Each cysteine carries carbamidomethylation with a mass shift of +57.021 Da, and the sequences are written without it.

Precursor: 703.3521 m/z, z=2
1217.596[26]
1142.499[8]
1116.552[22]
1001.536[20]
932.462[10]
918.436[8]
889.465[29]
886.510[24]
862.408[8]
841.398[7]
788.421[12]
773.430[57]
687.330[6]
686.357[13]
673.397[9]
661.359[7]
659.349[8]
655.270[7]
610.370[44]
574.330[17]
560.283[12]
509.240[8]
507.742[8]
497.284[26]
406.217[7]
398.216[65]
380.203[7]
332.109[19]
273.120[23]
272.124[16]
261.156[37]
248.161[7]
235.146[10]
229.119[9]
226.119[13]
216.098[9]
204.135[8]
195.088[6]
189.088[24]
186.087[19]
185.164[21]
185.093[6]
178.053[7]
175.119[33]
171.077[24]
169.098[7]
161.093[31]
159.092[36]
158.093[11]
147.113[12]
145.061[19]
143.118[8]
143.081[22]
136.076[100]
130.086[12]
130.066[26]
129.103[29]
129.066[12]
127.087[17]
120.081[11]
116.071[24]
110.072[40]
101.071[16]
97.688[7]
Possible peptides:
1. STTDDLYLVHGGK (confident)
Chemical formula: C61H96N16O22; Monoisotopic mass: 1404.6885 Da; Explained intensity: 54%; Backbone bonds with an ion: 11 of 12; Stretches of unproven order: S1-T2
Peak annotations: 147.113 y1; 204.135 y2; 261.156 y3; 398.216 y4; 497.284 y5; 610.370 y6; 773.430 y7; 886.510 y8; 1001.536 y9; 1116.552 y10; 1217.596 y11; 189.088 b2; 129.103 y1-18; 130.086 y1-17; 380.203 y4-18; 171.077 b2-18; 272.124 b3-18; 161.093 a2; 195.088 int. HG; 229.119 int. DL; 332.109 int. TDD; 110.072 Imm-H; 136.076 Imm-Y

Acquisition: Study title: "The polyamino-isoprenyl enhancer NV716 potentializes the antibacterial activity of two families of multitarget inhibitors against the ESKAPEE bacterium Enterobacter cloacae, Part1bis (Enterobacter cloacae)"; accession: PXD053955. Organism of origin: Enterobacter cloacae. Sample conditions: strain: ATCC 23355; material: cell lysate; extract: streptavidin enrichment of click-labelled proteins. Protease: trypsin. Spectrometer: Q Exactive Plus. Note that fragments of known charge are reported as if singly charged.